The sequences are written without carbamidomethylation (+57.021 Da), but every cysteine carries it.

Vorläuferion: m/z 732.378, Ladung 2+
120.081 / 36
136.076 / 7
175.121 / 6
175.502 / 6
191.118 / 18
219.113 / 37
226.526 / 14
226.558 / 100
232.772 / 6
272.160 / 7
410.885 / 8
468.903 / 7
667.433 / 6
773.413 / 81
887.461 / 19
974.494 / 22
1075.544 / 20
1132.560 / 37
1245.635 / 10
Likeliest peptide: FALGTSNPSALRET
Probability correct: 90%
Modifications: none
Peak labels: F immonium = 120.081, a2 = 191.118, b2 = 219.113, internal LGT = 272.160, y7 = 773.413, y8 = 887.461, y9 = 974.494, y10 = 1075.544, y11 = 1132.560, y12 = 1245.635

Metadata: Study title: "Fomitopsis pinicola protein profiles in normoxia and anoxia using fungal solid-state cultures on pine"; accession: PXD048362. The sample analysed here came from Fomitopsis pinicola. Digested with trypsin. The instrument was Orbitrap Exploris 480.